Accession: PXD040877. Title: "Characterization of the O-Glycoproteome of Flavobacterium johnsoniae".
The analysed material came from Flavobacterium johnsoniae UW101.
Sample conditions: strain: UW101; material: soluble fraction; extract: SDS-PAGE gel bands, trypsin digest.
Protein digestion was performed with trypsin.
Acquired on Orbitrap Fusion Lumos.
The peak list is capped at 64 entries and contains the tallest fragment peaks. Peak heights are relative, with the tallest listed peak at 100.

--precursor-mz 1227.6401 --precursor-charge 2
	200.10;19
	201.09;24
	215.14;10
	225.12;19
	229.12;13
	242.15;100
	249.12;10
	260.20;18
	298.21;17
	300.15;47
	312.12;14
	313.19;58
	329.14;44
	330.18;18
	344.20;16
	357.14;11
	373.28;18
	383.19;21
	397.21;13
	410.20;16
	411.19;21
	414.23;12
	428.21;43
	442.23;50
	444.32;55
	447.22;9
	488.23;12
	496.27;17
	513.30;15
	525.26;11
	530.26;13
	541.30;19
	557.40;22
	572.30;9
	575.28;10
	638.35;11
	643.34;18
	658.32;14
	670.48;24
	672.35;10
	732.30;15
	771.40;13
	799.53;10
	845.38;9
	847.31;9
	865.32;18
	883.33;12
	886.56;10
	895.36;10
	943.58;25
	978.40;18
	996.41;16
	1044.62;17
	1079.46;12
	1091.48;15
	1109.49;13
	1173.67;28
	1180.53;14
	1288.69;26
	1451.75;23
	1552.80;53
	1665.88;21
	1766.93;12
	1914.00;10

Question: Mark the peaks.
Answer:
int QA: 200.10
int AE: 201.09
int TI: 215.14
b2-NH3+: 225.12
int EV: 229.12
b2+: 242.15
int FT: 249.12
y2+: 260.20
int LIA: 298.21
int AEV: 300.15
b3+: 313.19
int QAE: 329.14
y3+: 373.28
a4+: 414.23
int QAEV: 428.21
b4+: 442.23
y4+: 444.32
int AEVF: 447.22
a5+: 513.30
b5+: 541.30
y5+: 557.40
y6+: 670.48
b7-H2O+: 771.40
y7+: 799.53
y8+: 886.56
y9+: 943.58
y10+: 1044.62
y11+: 1173.67
y12+: 1288.69
y13+: 1451.75
y14+: 1552.80
y15+: 1665.88
y16+: 1766.93
y17+: 1914.00

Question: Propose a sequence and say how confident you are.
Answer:
1. IQAEVFTITYDETGSELIALLK, 90%

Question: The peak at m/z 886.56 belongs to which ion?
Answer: What appears at m/z 886.56 is y8+, namely the last 8 residues (SELIALLK), charge 1+.

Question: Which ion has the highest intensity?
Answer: The ion at m/z 242.15 is b2+, corresponding to the first 2 residues (IQ), charge 1+.